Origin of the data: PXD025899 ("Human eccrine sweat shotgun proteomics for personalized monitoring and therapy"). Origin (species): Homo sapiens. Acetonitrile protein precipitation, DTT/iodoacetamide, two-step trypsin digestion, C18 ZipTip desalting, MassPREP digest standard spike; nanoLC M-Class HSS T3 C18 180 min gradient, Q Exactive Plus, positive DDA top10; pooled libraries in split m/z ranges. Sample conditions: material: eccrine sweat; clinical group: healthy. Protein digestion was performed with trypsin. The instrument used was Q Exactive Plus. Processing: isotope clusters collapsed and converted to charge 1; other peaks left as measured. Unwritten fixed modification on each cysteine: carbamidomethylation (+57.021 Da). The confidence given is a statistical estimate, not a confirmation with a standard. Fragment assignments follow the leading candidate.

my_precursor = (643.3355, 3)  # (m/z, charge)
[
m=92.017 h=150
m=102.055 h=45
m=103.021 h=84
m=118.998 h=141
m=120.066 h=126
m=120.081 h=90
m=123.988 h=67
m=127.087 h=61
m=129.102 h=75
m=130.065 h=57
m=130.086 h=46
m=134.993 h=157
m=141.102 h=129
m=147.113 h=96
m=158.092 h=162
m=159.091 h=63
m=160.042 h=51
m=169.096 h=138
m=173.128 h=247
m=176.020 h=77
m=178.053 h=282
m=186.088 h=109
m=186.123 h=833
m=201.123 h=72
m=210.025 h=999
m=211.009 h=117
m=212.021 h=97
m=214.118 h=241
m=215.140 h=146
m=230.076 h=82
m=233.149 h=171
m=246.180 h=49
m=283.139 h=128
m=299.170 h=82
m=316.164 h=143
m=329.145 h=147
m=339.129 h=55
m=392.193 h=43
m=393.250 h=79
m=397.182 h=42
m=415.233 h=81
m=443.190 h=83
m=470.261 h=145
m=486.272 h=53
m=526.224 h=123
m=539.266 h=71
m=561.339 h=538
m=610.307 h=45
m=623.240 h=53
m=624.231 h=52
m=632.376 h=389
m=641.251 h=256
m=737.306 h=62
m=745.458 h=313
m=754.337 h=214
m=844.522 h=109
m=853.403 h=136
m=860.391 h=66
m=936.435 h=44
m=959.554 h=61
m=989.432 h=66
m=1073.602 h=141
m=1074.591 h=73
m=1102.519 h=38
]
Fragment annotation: 102.055 is a1, 120.081 is immonium F, 129.102 is y1-18, 130.086 is y1-17, 147.113 is y1, 392.193 is y3, 539.266 is y4, 610.307 is y5, 860.391 is y7, 989.432 is y8, 1102.519 is y9
Peptide call: EKIAAKNALESYAFNMK
Confidence: probable, 90%
Lower-ranked matches: nothing close
PTMs: none
Chemical formula: C86H138N22O26S
Calculated mass: 1926.9873 Da
Precursor mass error: -1.4 ppm
Matched intensity: 7%
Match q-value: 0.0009
Taxon: Homo sapiens
Measured neutral mass: 1926.985 Da
Residues whose order the peaks leave open: E1-A8, S11-Y12, N15-M16